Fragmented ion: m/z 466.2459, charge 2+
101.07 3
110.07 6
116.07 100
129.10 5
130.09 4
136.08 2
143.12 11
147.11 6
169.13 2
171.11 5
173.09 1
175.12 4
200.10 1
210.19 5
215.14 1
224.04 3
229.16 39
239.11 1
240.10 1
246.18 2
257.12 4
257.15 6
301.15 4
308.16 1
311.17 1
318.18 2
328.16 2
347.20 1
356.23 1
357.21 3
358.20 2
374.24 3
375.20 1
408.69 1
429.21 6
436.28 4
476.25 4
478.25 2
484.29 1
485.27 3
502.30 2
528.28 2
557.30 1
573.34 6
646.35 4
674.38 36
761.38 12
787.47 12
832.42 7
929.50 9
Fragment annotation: 761.38 (y7), 143.12 (a2), 832.42 (y8), 171.11 (b2), 646.35 (y6), 476.25 (y4), 175.12 (y1), 375.20 (y3), 557.30 (b6)
Candidates:
#1 VAN[Deamidated]GLTAER (0.85)
#2 other (0.15)
Explained intensity: 14%; Cleavages seen: 6 of 8; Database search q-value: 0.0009; Source protein: DNA polymerase/3'-5' exonuclease PolX (polX, P94544); Location: 377-385; Protein's organism: Bacillus subtilis; Neutral mass: 930.477 Da

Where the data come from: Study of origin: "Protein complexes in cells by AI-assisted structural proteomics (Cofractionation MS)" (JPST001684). Derived from Bacillus subtilis subsp. subtilis str. 168. Sample conditions: strain: 168. The peptides result from digestion with trypsin. Data acquired on Q Exactive.